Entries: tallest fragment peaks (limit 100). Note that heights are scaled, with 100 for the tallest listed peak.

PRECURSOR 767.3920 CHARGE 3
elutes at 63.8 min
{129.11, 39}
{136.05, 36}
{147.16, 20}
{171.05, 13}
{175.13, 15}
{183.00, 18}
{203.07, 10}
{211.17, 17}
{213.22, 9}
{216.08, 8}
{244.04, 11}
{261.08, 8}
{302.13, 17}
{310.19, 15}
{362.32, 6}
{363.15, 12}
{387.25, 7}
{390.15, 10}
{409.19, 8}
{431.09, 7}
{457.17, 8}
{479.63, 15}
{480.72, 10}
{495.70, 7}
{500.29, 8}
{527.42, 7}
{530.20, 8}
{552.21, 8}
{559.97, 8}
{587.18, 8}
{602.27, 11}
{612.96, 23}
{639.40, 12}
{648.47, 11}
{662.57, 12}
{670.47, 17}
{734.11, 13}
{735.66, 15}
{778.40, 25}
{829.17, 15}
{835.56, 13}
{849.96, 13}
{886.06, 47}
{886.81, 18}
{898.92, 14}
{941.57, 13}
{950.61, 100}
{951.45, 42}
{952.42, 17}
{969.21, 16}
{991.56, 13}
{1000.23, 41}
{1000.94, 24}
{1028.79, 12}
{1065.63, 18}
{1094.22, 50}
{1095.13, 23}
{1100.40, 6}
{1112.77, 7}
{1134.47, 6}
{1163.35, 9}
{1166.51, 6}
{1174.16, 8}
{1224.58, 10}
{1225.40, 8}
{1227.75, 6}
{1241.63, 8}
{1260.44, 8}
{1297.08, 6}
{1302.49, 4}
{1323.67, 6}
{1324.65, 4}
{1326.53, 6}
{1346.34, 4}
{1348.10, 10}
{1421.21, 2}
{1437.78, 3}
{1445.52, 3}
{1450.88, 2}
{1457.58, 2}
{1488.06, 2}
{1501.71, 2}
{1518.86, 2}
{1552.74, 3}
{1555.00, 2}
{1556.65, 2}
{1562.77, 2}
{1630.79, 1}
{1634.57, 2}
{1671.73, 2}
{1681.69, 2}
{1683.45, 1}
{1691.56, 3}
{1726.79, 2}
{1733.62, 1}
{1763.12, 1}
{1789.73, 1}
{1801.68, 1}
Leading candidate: LGMVETDSQDRPLDEVQVLR
P(correct): 99%
Modifications: none
Theoretical neutral mass: 2299.1478 Da
Residues whose order the peaks leave open: T6-D7, S8-Q9, R11-Q17, V18-L19
Peak identities: 175.13 -> y1, 387.25 -> y3, 1224.58 -> y10, 612.96 -> y10^2+, 409.19 -> y10^3+, 670.47 -> y11^2+, 778.40 -> y13^2+, 886.06 -> y15^2+, 950.61 -> y16^2+, 1000.23 -> y17^2+, 1065.63 -> y18^2+, 1094.22 -> y19^2+, 171.05 -> b2, 302.13 -> b3, 530.20 -> b5, 941.57 -> y16-H2O^2+, 1225.40 -> y10 13C

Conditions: Biological source: Xenopus laevis. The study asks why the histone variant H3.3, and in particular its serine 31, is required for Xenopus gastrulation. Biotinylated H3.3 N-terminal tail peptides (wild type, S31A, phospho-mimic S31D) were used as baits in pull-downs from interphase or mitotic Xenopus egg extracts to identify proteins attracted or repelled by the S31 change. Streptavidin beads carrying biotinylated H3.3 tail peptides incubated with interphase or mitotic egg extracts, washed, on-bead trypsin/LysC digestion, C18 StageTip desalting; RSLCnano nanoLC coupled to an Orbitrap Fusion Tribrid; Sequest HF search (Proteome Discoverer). Experimental condition: material: egg extract; extract: biotinylated H3.3 N-terminal tail peptide pull-down, streptavidin beads. Digestion: trypsin. The spectra were recorded with HCD fragmentation. MS2 resolution: low (0.5 m/z tolerance).